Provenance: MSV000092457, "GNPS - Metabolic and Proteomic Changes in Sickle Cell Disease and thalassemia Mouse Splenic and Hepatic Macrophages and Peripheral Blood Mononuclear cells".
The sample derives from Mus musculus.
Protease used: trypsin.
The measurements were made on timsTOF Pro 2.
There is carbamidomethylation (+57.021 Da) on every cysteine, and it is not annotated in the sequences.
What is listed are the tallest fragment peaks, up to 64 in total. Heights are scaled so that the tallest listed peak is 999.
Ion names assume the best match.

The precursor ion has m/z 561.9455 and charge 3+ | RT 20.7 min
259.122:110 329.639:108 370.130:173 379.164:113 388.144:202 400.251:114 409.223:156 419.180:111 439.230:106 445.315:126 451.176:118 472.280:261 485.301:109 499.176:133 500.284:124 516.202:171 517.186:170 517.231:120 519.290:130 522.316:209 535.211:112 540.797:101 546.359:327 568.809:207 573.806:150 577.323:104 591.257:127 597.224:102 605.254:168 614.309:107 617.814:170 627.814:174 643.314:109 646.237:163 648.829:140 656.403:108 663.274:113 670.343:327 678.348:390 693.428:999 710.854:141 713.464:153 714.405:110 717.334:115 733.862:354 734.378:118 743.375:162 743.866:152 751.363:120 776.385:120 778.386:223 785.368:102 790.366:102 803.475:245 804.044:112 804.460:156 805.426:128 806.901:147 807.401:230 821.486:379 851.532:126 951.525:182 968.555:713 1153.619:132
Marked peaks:
y4	445.315
y5	546.359
y6	693.428
y7	821.486
y8	968.555
y10++	577.323
y12++	678.348
y14++	778.386
y15++	806.901
y7-H2O	803.475
y7-NH3	804.460
y8-NH3	951.525
y10-NH3++	568.809
y13-H2O++	733.862
internal-SDGQ	388.144
y15++ iso1	807.401
What it could be:
1. AGAESDGQFQFTGIKK | 0.99
Modified residues: none
Precursor error: -7.0 ppm
Share of listed intensity explained: 43%
Cleavages seen: 9 of 15
Source protein: ATP synthase F(0) complex subunit k, mitochondrial (Atp5mk, Q78IK2)
Neutral mass: 1682.815 Da
Residues whose order the peaks leave open: A3-E4, S5-D6, G7-Q8, G13-K16